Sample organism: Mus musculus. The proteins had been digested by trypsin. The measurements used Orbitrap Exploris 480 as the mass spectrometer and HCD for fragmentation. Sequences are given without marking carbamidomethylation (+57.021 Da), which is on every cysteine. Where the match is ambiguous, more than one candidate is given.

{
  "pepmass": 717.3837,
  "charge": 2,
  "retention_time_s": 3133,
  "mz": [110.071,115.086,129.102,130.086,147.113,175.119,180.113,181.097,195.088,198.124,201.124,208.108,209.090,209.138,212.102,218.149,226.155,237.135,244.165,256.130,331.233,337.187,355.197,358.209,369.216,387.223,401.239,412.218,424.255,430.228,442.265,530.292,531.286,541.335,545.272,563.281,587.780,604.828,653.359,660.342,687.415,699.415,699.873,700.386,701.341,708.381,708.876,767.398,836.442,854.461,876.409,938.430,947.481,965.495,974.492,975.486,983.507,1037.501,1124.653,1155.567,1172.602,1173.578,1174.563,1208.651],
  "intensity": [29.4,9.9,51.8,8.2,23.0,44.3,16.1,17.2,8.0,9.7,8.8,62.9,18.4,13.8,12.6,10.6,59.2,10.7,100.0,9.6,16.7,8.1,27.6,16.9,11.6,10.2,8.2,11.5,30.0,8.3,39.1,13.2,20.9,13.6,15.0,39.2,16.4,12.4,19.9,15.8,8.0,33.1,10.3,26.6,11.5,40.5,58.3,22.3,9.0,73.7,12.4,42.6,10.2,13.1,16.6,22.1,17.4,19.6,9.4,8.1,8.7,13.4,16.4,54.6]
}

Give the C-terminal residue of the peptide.
Lysine, i.e. K.

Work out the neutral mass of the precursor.
Neutral mass = 2 × (m/z − 1.00728) = 1432.753 Da.

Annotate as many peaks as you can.
y1 +K 147.11 | y2 +P 244.17 | y4 +PT 442.27 | y5 +V 541.34 | y8 +PSE 854.46 | y9 +E 983.51 | y11 +PK 1208.65 | y11++ 604.83 | y12++ +P 653.36 | y1-H2O 129.10 | y1-NH3 130.09 | y2-H2O 226.16 | y4-H2O 424.26 | y8-H2O 836.44 | y9-H2O 965.50 | b2-H2O 208.11 | b2-NH3 209.09 | b5-NH3 563.28 | b6-NH3 660.34 | b8-NH3 876.41 | b9-H2O 974.49 | b9-NH3 975.49 | b11-H2O 1172.60 | b11-NH3 1173.58 | a2 198.12 | precursor-H2O++ 708.38 | precursor-NH3++ 708.88 | internal PKE-H2O 337.19 | internal PKE 355.20

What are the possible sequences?
QPPKEPSEVPTPK [0.99]

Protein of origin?
High mobility group protein HMG-I/HMG-Y (Q3TVP0), residues 32 to 44; number of other genes with the same peptide: 1.